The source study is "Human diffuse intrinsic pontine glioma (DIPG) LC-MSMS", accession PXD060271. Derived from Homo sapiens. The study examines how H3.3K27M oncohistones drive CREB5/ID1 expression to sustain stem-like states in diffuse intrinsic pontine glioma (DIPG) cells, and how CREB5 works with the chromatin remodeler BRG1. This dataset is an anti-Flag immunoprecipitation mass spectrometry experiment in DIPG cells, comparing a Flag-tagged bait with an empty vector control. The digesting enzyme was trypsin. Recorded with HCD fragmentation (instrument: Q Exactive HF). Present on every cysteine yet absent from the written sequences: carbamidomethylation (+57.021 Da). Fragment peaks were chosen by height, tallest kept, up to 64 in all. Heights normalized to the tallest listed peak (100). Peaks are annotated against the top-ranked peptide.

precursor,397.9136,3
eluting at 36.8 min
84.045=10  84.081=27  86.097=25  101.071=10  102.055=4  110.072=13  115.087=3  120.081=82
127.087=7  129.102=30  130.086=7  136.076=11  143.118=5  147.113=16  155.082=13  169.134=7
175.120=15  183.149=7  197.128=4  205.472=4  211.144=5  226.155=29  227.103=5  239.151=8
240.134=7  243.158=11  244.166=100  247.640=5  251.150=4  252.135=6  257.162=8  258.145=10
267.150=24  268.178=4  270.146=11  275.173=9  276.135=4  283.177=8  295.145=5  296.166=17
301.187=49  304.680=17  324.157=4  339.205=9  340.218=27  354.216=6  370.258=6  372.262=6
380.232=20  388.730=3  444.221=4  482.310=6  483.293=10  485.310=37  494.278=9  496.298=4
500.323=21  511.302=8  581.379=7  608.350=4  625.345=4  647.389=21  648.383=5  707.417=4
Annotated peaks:
- 84.05: imm(E-H2O)
- 84.08: imm(K-NH3)
- 86.10: imm(L/I)
- 101.07: imm(Q)
- 102.06: imm(E)
- 129.10: y1-H2O
- 130.09: y1-NH3
- 147.11: y1
- 243.16: y4 2+
- 247.64: b4-NH3 2+
- 257.16: y2-H2O
- 258.15: y2-NH3
- 268.18: b2-NH3
- 275.17: y2
- 296.17: b5-NH3 2+
- 304.68: b5 2+
- 324.16: PEP internal
- 339.21: PIQ internal
- 354.22: b6 2+
- 485.31: y4
- 494.28: b4-NH3
- 511.30: b4
- 608.35: b5
- 707.42: b6
Interpretation: KRPEPVPIQK
Certainty: firm, 99%
Calculated mass: 1190.7135 Da | Precursor error: +4.5 ppm | Explained intensity: 33% | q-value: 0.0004 | Species: Homo sapiens